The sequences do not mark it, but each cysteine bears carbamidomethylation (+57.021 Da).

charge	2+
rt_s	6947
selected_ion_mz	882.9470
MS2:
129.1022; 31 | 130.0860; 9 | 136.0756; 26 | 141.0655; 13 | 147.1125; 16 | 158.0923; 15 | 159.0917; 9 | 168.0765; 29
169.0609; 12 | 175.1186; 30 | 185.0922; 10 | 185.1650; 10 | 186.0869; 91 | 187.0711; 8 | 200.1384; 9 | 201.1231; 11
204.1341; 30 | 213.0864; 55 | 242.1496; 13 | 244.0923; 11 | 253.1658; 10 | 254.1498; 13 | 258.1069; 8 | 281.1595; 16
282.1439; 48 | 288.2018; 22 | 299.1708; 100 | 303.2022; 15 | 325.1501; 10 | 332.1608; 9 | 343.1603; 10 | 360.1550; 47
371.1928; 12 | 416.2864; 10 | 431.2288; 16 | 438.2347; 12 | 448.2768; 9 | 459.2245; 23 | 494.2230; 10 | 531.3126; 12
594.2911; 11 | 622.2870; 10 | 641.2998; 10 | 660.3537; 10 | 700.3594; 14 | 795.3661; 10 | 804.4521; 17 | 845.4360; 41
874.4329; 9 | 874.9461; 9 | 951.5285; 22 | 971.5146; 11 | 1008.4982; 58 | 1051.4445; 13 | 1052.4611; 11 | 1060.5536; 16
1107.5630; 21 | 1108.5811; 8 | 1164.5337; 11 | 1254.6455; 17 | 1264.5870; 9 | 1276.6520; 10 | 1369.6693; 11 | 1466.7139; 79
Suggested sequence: QGIPDFVYGQEDLVGK
ID confidence: 0.99
Modified residues: none; Mass error: +3.6 ppm; Matched intensity: 67%; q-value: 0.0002; Protein: GDP-D-glucose phosphorylase 1 (Gdpgp1, Q3TLS3); Species: Mus musculus; Observed mass: 1763.879 Da; Order taken from the database: Q1-G2, G9-Q10
Labelled peaks: 129.1022 y1-H2O; 130.0860 y1-NH3; 136.0756 imm(Y); 147.1125 y1; 158.0923 a2; 168.0765 b2-H2O; 169.0609 b2-NH3; 185.0922 internal-PD-CO; 186.0869 b2; 204.1341 y2; 213.0864 internal-PD; 258.1069 internal-QE; 281.1595 b3-H2O; 282.1439 b3-NH3; 299.1708 b3; 303.2022 y3; 360.1550 internal-PDF; 416.2864 y4; 459.2245 internal-PDFV; 494.2230 b5-NH3; 531.3126 y5; 622.2870 internal-PDFVY; 660.3537 y6; 845.4360 y8; 874.4329 prec-NH3++; 1008.4982 y9; 1107.5630 y10; 1254.6455 y11; 1369.6693 y12; 1466.7139 y13

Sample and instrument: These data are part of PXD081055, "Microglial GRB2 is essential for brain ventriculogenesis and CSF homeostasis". The material is from Mus musculus. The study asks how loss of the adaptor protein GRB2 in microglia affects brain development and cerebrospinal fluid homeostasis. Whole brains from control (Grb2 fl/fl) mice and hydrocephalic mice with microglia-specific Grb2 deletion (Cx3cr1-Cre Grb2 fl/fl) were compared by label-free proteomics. The sample: material: whole brain; genotype: wild type (Grb2 fl/fl control). The protease used was trypsin. Acquisition: HCD on Q Exactive Plus.